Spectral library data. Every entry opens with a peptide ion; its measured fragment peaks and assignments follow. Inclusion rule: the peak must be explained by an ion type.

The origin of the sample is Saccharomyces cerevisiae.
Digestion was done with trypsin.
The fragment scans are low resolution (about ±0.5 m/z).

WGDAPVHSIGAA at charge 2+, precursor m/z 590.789
244.14	13	b2
359.18	50	b3
360.18	9	b3 isotope
402.21	14	a4
418.27	10	y5
430.21	9	b4
555.33	56	y6
581.82	15	prec-H2O(2+)
626.33	19	b6
751.45	100	y8
752.45	34	y8 isotope
763.38	16	b7
822.48	33	y9
937.51	22	y10
938.51	16	y10 isotope
963.52	14	b9
994.53	38	y11
995.54	23	y11 isotope
Conf.: near certain, 99%

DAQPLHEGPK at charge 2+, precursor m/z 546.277
301.23	9	y3
315.17	8	b3
389.26	7	y7(2+)
430.27	10	y4
488.80	2	y9(2+)
549.32	2	y5-H2O
567.32	18	y5
634.36	2	a6
680.41	10	y6
681.41	2	y6 isotope
759.45	3	y7-H2O
777.46	100	y7
778.43	5	y7 isotope
791.41	4	b7
888.49	7	y8-NH3
889.49	4	y8-NH3 isotope
905.51	3	y8
Conf.: near certain, 99%

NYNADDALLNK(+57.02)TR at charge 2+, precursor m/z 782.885
250.16	79	a2
278.15	49	b2
364.21	12	a3
375.17	16	b3-NH3
392.19	35	b3
461.32	14	y3
463.23	44	b4
558.34	29	y4-NH3
575.36	100	y4
576.37	9	y4 isotope
578.26	37	b5
587.36	18	y10(2+)
644.37	93	y11(2+)
688.45	47	y5
725.90	38	y12(2+)
747.30	15	b7-NH3
764.32	12	b7
773.91	13	prec-H2O(2+)
801.52	57	y6
872.56	46	y7
877.45	14	b8
969.58	12	y8-H2O
987.62	11	y8
1102.62	35	y9
1103.62	22	y9 isotope
Conf.: very likely, 85%

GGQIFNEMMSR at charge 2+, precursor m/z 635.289
243.15	40	b3
245.17	3	y2-NH3
262.19	13	y2
328.24	17	a4
339.21	7	b4-NH3
356.23	13	b4
357.24	4	b4 isotope
393.23	10	y3
475.30	11	a5
486.27	8	b5-NH3
503.30	17	b5
506.30	4	y4-H2O
514.28	11	y8(2+)
524.27	25	y4
525.27	7	y4 isotope
569.30	9	y9-H2O(2+)
600.31	5	b6-NH3
653.31	38	y5
654.31	19	y5 isotope
729.36	6	b7-NH3
750.31	5	y6-NH3
767.35	92	y6
896.41	3	y7-H2O
914.42	100	y7
915.42	45	y7 isotope
1027.51	17	y8
1028.50	6	y8 isotope
Conf.: near certain, 99%

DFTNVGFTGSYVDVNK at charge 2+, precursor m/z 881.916
235.15	12	a2
244.17	5	y2-NH3
261.20	25	y2
263.14	8	b2
343.24	6	y3-NH3
346.18	9	b3-H2O
360.27	10	y3
364.19	18	b3
450.24	5	a4
460.22	31	b4-H2O
475.29	35	y4
476.29	7	y4 isotope
478.23	87	b4
479.24	31	b4 isotope
549.31	43	a5
559.29	12	b5-H2O
560.27	19	b5-NH3
577.30	100	b5
578.27	7	b5 isotope
606.32	6	a6
617.30	14	b6-NH3
634.32	20	b6
643.36	6	y12(2+)
700.38	14	y13(2+)
737.42	19	y6
750.90	22	y14(2+)
763.38	5	b7-H2O
764.36	8	b7-NH3
781.39	18	b7
824.46	11	y7
854.41	7	a8
863.48	4	y8-H2O
864.44	11	b8-H2O or y8-NH3
872.96	29	prec-H2O(2+)
982.52	26	y9
983.52	6	y9 isotope
1129.59	16	y10
1186.61	23	y11
1187.61	15	y11 isotope
Conf.: near certain, 99%